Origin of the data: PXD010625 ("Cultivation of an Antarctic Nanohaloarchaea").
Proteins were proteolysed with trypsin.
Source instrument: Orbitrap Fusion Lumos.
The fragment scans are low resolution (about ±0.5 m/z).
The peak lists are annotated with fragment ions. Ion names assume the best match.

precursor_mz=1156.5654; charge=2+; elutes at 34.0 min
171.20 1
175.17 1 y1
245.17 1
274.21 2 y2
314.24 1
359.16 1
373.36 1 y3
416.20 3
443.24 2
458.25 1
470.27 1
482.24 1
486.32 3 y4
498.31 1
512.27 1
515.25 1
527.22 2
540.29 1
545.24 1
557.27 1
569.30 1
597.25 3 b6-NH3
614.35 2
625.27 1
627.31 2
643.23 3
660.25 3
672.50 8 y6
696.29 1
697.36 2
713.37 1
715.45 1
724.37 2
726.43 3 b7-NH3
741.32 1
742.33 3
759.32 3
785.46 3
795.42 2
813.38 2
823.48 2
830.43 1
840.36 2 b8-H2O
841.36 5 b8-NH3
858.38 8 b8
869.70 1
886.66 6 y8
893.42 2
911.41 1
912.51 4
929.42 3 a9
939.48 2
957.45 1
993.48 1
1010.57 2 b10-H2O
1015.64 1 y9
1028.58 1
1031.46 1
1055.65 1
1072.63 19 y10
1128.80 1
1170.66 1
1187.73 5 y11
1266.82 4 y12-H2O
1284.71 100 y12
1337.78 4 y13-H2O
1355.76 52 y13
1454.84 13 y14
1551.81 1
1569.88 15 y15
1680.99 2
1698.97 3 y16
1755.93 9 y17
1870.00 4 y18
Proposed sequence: VVDENGEDVAPDGETIGEIVVR
Assignment confidence: very high
Other candidates: none close
Elemental formula: C97H158N26O39; Theoretical neutral mass: 2311.1179 Da; Mass error: -0.7 ppm; Intensity explained: 77%; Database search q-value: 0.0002